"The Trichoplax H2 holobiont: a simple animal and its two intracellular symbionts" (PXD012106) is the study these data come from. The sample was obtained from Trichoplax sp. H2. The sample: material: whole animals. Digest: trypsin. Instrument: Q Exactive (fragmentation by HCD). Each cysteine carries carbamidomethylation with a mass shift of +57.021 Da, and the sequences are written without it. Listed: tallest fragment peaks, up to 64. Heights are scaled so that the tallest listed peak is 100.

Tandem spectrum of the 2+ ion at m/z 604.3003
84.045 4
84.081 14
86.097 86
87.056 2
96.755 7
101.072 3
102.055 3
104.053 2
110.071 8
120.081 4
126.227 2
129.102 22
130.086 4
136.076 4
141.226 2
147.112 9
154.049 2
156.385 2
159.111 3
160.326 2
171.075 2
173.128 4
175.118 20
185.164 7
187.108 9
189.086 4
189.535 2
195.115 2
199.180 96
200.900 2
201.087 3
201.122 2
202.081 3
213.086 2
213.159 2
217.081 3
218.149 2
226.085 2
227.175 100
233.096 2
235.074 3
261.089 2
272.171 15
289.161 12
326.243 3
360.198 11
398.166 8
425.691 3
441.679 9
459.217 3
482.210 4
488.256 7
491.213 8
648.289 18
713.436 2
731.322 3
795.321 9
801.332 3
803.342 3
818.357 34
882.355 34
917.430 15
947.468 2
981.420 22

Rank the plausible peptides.
LLVSM(ox)CQANR
Chance of being right: 99%

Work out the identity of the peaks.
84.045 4 imm Q-17
84.081 14 unassigned
86.097 86 imm L/I
87.056 2 imm N
96.755 7 unassigned
101.072 3 imm Q
102.055 3 unassigned
104.053 2 imm M
110.071 8 unassigned
120.081 4 unassigned
126.227 2 unassigned
129.102 22 unassigned
130.086 4 unassigned
136.076 4 unassigned
141.226 2 unassigned
147.112 9 unassigned
154.049 2 unassigned
156.385 2 unassigned
159.111 3 internal VS-28
160.326 2 unassigned
171.075 2 unassigned
173.128 4 unassigned
175.118 20 y1
185.164 7 internal LV-28
187.108 9 internal VS
189.086 4 unassigned
189.535 2 unassigned
195.115 2 unassigned
199.180 96 a2
200.900 2 unassigned
201.087 3 unassigned
201.122 2 unassigned
202.081 3 unassigned
213.086 2 unassigned
213.159 2 internal LV
217.081 3 unassigned
218.149 2 unassigned
226.085 2 unassigned
227.175 100 b2
233.096 2 unassigned
235.074 3 internal SM(ox)
261.089 2 unassigned
272.171 15 unassigned
289.161 12 y2
326.243 3 b3
360.198 11 y3
398.166 8 y6^2+
425.691 3 unassigned
441.679 9 y7^2+
459.217 3 y8-64^2+
482.210 4 y8-18^2+
488.256 7 y4
491.213 8 y8^2+
648.289 18 y5
713.436 2 unassigned
731.322 3 y6-64
795.321 9 y6
801.332 3 unassigned
803.342 3 unassigned
818.357 34 y7-64
882.355 34 y7
917.430 15 unassigned
947.468 2 unassigned
981.420 22 y8

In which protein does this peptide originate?
Annexin (TRIADDRAFT_57118, B3S0N9, Trichoplax adhaerens), residues 156 to 165.